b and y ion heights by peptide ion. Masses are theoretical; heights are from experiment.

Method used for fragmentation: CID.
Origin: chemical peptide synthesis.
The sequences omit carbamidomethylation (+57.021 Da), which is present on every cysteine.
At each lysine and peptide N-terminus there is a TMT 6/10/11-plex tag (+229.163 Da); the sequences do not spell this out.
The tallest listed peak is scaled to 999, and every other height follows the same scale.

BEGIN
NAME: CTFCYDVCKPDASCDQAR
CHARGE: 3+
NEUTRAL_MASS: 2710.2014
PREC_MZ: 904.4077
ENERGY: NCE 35
#mz	RelativeIntensity	ion
374.215	210	y3
390.201	40	b1
489.242	40	y4
491.249	30	b2
638.317	50	b3
649.272	110	y5
688.843	60	y10^2+
736.304	40	y6
768.858	70	y11^2+
798.348	100	b4
807.341	639	y7
818.393	869	y12^2+
846.901	509	b9^2+
875.906	140	y13^2+
922.368	30	y8
952.941	999	b11^2+
957.438	60	y14^2+
961.411	40	b5
988.459	80	b12^2+
1019.421	300	y9
1031.975	60	b13^2+
1037.453	50	y15^2+
1076.438	559	b6
1110.987	30	y16^2+
1111.991	90	b14^2+
1161.511	130	y17^2+
1169.504	599	b15^2+
1175.506	90	b7
1233.534	90	b16^2+
1269.052	150	b17^2+
1335.537	50	b8
1376.679	10	y10
1536.710	30	y11
1635.778	20	y12
1692.795	10	b9
1750.805	10	y13
END

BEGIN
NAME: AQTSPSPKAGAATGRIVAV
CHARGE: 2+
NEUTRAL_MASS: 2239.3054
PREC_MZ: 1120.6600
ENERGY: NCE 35
#mz	RelativeIntensity	ion
401.276	50	y4
429.266	220	b2
530.314	220	b3
557.377	30	y5
614.398	90	y6
617.346	340	b4
663.893	20	b9^2+
671.922	10	y12^2+
692.403	30	b10^2+
714.398	50	b5
715.446	140	y7
720.448	140	y13^2+
727.922	50	b11^2+
763.441	100	b12^2+
763.964	50	y14^2+
786.483	140	y8
801.430	230	b6
812.491	390	y15^2+
813.964	60	b13^2+
842.475	20	b14^2+
856.007	230	y16^2+
857.520	100	y9
898.483	60	b7
906.531	220	y17^2+
914.542	320	y10
920.526	629	b15^2+
970.560	240	y18^2+
977.068	500	b16^2+
985.579	330	y11
1026.602	999	b17^2+
1062.120	819	b18^2+
1255.741	190	b8
1326.778	180	b9
1342.837	50	y12
1383.800	70	b10
1439.890	490	y13
1454.837	90	b11
1525.874	120	b12
1526.922	140	y14
1623.974	779	y15
1626.922	60	b13
1683.943	10	b14
1711.006	270	y16
1812.054	200	y17
1940.113	100	y18
END

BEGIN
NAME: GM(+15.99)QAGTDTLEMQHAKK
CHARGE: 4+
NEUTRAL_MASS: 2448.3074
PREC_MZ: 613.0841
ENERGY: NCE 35
#mz	RelativeIntensity	ion
268.862	26	y3^3+
314.548	77	y4^3+
357.234	26	y5^3+
367.270	154	y2^2+
376.276	77	y1
400.914	102	y6^3+
402.789	333	y3^2+
434.227	51	b2
443.929	77	y7^3+
471.318	692	y4^2+
481.623	154	y8^3+
515.306	307	y9^3+
535.348	410	y5^2+
553.648	102	y10^3+
562.286	154	b3
587.331	77	y11^3+
600.868	692	y6^2+
630.017	51	y13^3+
633.323	128	b4
665.389	999	y7^2+
690.344	102	b5
692.020	102	b15^3+
721.931	410	y8^2+
733.534	26	y2
772.455	282	y9^2+
791.392	102	b6
823.379	128	b13^2+
829.969	179	y10^2+
858.898	51	b14^2+
880.492	77	y11^2+
906.419	102	b7
909.003	256	y12^2+
944.522	51	y13^2+
1007.467	77	b8
1008.551	26	y14^2+
1069.688	26	y5
1249.593	26	b10
END

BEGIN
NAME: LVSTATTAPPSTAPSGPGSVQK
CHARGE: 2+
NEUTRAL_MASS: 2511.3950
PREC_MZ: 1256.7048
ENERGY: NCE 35
#mz	RelativeIntensity	ion
442.323	30	b2
504.334	20	y2
529.355	20	b3
603.403	10	y3
630.402	40	b4
701.440	80	b5
769.922	40	y14^2+
802.487	70	b6
844.509	30	y6
901.530	40	y7
903.535	130	b7
974.572	460	b8
988.562	10	y8
1071.625	10	b9
1085.615	250	y9
1156.652	100	y10
1344.732	40	y12
1356.757	30	b12
1427.794	70	b13
1441.785	50	y13
1538.838	999	y14
1609.875	120	y15
1611.879	10	b15
1668.901	10	b16
1710.922	40	y16
1811.970	40	y17
1883.007	10	y18
END

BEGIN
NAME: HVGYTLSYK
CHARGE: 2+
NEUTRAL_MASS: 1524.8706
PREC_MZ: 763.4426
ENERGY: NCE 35
#mz	RelativeIntensity	ion
367.229	519	b1
376.276	200	y1
466.298	370	b2
523.319	140	b3
539.339	190	y2
626.371	320	y3
686.382	310	b4
739.455	230	y4
787.430	90	b5
840.503	340	y5
900.514	120	b6
987.546	80	b7
1003.566	160	y6
1060.588	999	y7
1150.609	40	b8
1159.656	639	y8
END

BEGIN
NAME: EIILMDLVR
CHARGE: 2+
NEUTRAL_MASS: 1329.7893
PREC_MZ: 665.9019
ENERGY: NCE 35
#mz	RelativeIntensity	ion
359.213	190	b1
387.271	559	y3
472.297	190	b2
502.298	30	y4
585.381	270	b3
633.339	70	y5
698.465	260	b4
746.423	130	y6
829.505	90	b5
859.507	220	y7
944.532	999	b6
972.591	260	y8
1057.616	200	b7
1156.685	110	b8
END

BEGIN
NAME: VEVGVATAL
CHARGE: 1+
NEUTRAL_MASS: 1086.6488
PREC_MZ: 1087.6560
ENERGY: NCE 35
#mz	RelativeIntensity	ion
329.239	50	b1
458.281	370	b2
557.350	380	b3
614.371	589	b4
630.382	10	y7
713.440	959	b5
759.425	30	y8
784.477	999	b6
885.524	789	b7
956.561	659	b8
END